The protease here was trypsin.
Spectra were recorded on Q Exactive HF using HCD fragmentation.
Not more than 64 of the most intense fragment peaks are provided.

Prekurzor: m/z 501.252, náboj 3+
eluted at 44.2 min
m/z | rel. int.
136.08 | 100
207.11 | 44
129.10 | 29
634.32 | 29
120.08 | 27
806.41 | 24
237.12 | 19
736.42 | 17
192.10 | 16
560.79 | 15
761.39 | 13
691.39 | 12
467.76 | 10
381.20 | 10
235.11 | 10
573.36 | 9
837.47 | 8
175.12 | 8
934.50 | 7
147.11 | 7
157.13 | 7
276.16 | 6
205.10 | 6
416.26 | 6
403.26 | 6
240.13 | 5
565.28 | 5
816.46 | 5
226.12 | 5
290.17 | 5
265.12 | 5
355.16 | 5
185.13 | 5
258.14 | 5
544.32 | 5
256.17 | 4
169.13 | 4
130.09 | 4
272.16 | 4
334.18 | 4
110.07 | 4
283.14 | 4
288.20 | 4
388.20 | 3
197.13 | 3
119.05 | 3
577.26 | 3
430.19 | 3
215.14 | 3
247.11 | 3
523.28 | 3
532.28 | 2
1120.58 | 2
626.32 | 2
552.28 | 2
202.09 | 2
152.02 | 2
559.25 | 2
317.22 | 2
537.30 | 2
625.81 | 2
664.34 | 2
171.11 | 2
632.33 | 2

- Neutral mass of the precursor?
  First m/z − 1.00728, then × 3: 1500.734 Da.

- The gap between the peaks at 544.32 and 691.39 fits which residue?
  Gap of 147.07 observed, consistent with residue mass 147.07 for phenylalanine (F).

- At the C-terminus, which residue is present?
  Arginine (R)

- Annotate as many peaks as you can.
  y1 +R at 175.12, y2 +L at 288.20, y3 +Q at 416.26, y4 +Q at 544.32, y5 +F at 691.39, y6 +D at 806.41, y7 +K at 934.50, y7++ at 467.76, y8++ +E at 532.28, y9 +G at 1120.58, y9++ at 560.79, y10++ +F at 634.32, b2 +AY at 235.11, y8-H2O++ at 523.28, y9-NH3++ at 552.28, y10-NH3++ at 625.81, a2 at 207.11, internal FG at 205.10, internal EK-H2O at 240.13, internal EK at 258.14, internal GEKD at 430.19, imm F at 120.08, imm Y at 136.08, y10-NH3++ 13C at 626.32

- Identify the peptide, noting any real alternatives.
  AYFGEKDFQQLR - very strong, 99%